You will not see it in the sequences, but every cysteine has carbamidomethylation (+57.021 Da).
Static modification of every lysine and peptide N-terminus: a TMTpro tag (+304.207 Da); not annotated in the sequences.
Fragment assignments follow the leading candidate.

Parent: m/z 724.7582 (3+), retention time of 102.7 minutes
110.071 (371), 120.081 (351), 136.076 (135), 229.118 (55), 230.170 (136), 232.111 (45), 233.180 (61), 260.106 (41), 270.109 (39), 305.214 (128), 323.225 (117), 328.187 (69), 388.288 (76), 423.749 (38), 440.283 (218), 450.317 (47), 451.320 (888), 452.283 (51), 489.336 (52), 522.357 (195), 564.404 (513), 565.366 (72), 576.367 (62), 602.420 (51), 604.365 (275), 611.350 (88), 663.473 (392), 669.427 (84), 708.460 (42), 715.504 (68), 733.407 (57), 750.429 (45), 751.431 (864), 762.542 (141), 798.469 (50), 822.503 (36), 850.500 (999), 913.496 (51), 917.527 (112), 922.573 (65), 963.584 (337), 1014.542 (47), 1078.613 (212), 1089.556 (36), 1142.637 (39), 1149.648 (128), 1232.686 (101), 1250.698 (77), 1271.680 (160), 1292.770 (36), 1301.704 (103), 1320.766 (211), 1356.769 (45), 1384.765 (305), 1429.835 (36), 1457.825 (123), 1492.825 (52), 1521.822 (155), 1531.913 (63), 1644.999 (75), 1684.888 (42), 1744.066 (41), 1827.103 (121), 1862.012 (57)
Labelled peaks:
m/z 120.081: imm F
m/z 229.118: internal ID
m/z 232.111: internal CV-28
m/z 260.106: internal CV
m/z 305.214: tag ion
m/z 328.187: internal VID
m/z 451.320: y1
m/z 564.404: y2
m/z 576.367: a3
m/z 604.365: b3
m/z 663.473: y3
m/z 751.431: b4
m/z 762.542: y4
m/z 822.503: a5
m/z 850.500: b5
m/z 922.573: y5
m/z 963.584: b6
m/z 1078.613: b7
m/z 1149.648: b8
m/z 1232.686: b9-18
m/z 1250.698: b9
Peptide candidates:
* EGIFVIDATCVVIK: 0.99
Monoisotopic mass: 2171.2521 Da; Share of listed intensity explained: 59%; Taxon: Rattus norvegicus

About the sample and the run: Derived from Rattus norvegicus. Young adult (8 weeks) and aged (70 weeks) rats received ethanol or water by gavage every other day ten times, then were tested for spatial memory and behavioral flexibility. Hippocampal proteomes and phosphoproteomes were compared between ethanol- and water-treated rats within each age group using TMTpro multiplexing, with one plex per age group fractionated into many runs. Digest: trypsin. Run on Q Exactive HF.